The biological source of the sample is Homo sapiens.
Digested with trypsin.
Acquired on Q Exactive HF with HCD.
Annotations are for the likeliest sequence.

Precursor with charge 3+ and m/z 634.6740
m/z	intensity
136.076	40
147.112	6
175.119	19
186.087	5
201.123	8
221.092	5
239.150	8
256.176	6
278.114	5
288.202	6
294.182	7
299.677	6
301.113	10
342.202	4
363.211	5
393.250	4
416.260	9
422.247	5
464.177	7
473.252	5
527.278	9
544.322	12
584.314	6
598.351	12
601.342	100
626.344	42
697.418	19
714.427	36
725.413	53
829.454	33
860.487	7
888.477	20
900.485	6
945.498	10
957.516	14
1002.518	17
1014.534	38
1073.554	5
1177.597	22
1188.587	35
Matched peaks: {"175.12": "y1 +R", "288.20": "y2 +I", "416.26": "y3 +Q", "544.32": "y4 +Q", "601.34": "y5 +G", "714.43": "y6 +I", "829.45": "y7 +D", "900.49": "y8 +A", "957.52": "y9 +G", "1014.53": "y10 +G", "1177.60": "y11 +Y", "256.18": "b2 +VR", "527.28": "b4 +PC[Propionamide]", "626.34": "b5 +V", "725.41": "b6 +V", "363.21": "b6(2+)", "888.48": "b7 +Y", "945.50": "b8 +G", "473.25": "b8(2+)", "1002.52": "b9 +G", "1073.55": "b10 +A", "1188.59": "b11 +D", "584.31": "y5-NH3", "239.15": "b2-NH3", "598.35": "a5", "697.42": "a6", "860.49": "a7", "186.09": "int. GQ", "221.09": "int. YG", "278.11": "int. YGG", "301.11": "int. GGAD", "136.08": "imm. Y"}
Suggested sequence: VRPC[Propionamide]VVYGGADIGQQIR (0.99)
Chemical formula: C82H136N26O24S; Calculated monoisotopic mass: 1900.9942 Da; Precursor error: +3.2 ppm; Explained intensity: 93%; Backbone bonds with an ion: 14 of 16; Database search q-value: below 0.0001; Neutral mass: 1901.000 Da; Order not fixed by the main ion series: V1-R2, P3-C4